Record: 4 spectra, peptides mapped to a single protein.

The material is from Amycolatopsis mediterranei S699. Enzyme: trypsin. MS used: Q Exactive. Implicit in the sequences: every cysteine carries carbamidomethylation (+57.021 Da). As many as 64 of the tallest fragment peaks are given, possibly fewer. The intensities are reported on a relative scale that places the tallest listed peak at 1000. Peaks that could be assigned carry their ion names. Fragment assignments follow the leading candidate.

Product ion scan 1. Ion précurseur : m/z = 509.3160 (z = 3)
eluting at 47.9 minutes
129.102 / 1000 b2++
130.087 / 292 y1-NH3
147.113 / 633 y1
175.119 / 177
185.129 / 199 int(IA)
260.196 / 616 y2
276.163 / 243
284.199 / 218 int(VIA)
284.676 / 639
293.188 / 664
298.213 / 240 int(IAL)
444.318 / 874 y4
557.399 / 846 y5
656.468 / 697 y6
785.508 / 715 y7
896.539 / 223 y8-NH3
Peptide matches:
- KKDQLQEVIALLK (99%)

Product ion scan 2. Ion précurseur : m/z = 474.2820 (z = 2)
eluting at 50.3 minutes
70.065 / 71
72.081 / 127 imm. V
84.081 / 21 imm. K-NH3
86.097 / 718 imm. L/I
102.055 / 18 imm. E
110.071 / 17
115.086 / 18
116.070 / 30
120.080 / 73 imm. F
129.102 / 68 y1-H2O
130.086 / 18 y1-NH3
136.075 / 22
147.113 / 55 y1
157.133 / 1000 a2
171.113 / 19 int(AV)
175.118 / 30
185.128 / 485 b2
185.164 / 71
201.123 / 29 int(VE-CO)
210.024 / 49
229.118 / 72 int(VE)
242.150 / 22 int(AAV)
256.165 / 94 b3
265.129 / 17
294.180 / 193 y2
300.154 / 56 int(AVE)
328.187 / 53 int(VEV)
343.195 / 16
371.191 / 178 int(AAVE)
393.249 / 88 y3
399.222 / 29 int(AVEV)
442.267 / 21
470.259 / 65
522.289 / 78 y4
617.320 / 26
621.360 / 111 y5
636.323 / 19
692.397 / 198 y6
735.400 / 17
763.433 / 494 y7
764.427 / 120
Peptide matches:
- ALAAVEVFK (99%)

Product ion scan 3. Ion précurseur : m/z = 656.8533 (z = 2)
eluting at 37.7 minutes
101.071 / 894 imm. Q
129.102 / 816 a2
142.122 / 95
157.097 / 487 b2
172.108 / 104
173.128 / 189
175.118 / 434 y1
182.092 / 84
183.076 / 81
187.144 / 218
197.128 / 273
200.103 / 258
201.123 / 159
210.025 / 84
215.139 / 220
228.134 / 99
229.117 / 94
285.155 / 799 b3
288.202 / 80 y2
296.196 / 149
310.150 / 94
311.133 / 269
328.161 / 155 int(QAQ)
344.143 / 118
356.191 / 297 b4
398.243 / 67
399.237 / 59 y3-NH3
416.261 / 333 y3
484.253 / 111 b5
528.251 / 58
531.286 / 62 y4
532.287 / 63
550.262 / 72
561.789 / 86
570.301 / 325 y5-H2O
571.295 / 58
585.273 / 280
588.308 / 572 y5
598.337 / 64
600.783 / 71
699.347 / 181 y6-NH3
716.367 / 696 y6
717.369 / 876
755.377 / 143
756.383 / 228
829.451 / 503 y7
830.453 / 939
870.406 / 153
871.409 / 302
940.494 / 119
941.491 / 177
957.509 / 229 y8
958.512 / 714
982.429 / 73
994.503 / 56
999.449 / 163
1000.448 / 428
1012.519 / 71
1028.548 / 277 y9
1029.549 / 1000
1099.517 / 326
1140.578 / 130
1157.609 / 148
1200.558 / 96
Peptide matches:
- GVQAQIQGDQLR (99%)
Likely co-fragmented peptide: ITVEDVAGTHDR/2 at m/z 656.83, with b2 215.139, y4 528.251, y5 585.273, y7 755.377, y8 870.406, y9 999.449

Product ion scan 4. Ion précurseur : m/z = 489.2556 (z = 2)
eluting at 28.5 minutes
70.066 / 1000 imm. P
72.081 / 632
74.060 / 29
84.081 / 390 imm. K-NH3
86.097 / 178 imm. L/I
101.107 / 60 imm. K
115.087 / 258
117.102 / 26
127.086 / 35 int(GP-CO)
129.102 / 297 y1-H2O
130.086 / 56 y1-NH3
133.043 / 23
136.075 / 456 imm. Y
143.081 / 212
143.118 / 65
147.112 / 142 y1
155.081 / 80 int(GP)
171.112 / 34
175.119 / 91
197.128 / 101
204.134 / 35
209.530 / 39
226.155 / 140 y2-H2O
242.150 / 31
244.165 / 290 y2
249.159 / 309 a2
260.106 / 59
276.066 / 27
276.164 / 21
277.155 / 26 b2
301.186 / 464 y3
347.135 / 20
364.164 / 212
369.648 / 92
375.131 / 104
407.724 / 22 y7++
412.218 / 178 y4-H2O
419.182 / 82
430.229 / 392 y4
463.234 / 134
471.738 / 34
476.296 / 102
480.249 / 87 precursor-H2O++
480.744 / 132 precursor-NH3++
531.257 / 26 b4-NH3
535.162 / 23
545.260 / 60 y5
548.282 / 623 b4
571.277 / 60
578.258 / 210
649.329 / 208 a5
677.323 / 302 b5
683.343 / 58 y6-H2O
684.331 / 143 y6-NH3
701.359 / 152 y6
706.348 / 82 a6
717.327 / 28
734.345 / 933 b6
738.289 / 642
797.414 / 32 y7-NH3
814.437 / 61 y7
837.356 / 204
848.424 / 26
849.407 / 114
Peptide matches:
- YIRDEGPK (99%)
Likely co-fragmented peptide: AAVCDVCGK/2 at m/z 490.22, with b2 143.081, y2 204.134, b3 242.150, y3 364.164, y4 463.234, y5 578.258, y6 738.289, y7 837.356

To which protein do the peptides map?
Nucleotide-binding protein RAM_02965 (RAM_02965, A0A9R0NR51).

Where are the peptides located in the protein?
ALAAVEVFK (59-67), YIRDEGPK (113-120), GVQAQIQGDQLR (121-132), KKDQLQEVIALLK (137-149).

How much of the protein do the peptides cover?
42 of 163 residues; coverage 26%.